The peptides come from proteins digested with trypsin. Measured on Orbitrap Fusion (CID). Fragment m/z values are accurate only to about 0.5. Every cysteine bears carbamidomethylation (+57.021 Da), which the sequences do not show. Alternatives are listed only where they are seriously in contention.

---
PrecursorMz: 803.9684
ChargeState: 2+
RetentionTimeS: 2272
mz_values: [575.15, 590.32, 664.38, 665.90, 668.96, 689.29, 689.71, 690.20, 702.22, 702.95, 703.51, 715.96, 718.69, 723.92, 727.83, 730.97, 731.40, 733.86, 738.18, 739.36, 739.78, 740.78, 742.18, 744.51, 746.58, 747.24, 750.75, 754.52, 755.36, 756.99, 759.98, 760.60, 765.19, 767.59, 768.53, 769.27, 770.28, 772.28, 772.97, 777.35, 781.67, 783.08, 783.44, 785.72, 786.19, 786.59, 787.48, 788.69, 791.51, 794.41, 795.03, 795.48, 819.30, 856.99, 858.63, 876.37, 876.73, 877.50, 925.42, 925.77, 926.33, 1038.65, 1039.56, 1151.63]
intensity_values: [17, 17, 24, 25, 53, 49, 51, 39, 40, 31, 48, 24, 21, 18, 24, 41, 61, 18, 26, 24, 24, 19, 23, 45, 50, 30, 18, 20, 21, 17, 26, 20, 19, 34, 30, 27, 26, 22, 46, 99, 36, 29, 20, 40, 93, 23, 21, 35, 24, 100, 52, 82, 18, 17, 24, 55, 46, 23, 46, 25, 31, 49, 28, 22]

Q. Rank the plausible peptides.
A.
#1 TTGPVLIHVVTEKGR - 0.99

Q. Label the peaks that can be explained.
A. 590.32 y5; 664.38 b7-H2O; 689.29 y6; 702.95 y13 2+; 788.69 y7; 795.03 precursor-H2O 2+; 925.42 y8; 1038.65 y9; 1039.56 y9 iso1; 1151.63 y10

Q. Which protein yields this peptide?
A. 1-deoxy-D-xylulose-5-phosphate synthase, chloroplastic (DXS, Q38854), residues 352 to 366; number of other genes with the same peptide: 2.

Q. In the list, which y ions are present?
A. y5, y6, y7, y8, y9, y10 and y13.

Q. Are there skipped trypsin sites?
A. The chain stayed uncut after K13, which makes 1.

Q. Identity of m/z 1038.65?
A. The m/z 1038.65 peak is y9, meaning the last 9 residues (IHVVTEKGR), charge 1+.